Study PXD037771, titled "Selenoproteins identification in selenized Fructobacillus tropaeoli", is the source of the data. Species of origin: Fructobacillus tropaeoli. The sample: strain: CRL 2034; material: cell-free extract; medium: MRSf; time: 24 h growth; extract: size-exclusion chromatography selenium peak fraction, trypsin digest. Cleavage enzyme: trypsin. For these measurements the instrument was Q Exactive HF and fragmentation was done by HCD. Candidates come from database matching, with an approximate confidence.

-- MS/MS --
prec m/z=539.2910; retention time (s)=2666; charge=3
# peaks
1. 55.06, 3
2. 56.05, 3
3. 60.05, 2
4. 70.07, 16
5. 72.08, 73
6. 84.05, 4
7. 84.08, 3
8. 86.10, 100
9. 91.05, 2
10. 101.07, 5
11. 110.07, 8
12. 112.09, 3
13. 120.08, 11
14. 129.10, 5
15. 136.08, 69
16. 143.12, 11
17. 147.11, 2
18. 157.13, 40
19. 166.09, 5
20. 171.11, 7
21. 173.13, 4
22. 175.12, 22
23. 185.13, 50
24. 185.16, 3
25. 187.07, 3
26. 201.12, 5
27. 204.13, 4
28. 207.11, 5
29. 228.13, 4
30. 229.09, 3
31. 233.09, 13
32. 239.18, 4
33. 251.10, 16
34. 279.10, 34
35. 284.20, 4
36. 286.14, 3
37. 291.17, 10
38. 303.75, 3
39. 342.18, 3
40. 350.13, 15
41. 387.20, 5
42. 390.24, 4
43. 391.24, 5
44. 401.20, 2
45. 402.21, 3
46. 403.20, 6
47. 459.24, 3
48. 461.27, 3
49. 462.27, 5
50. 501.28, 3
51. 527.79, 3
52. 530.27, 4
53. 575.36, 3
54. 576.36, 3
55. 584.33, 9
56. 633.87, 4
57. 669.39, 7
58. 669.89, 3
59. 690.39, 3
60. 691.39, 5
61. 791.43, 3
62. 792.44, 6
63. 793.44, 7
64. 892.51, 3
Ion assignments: {"86.10": "immonium L/I", "72.08": "immonium V", "136.08": "immonium Y", "279.10": "b2", "175.12": "y1", "251.10": "a2", "70.07": "immonium P", "350.13": "b3", "143.12": "internal AV-CO", "584.33": "y10 2+", "171.11": "internal AV", "387.20": "y3", "284.20": "internal AVI", "633.87": "y11 2+", "228.13": "internal IN", "112.09": "immonium R-NH3", "286.14": "internal DAV", "187.07": "internal DA", "342.18": "internal INN", "527.79": "y9 2+", "229.09": "internal NN"}
Shortlist: {"YDAVINNIGIRPDR": "fairly confident, 90%"}
PTMs: none
Calculated monoisotopic mass: 1614.8478 Da
Error: +2.1 ppm
Explained intensity: 59%
Bond coverage: 6 of 13
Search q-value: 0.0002
Protein match: Amino acid ABC transporter substrate-binding protein (FTRO_0041350, A0A3F3H1B6)
Protein positions: 97-110
Protein's organism: Fructobacillus tropaeoli
Observed mass: 1614.851 Da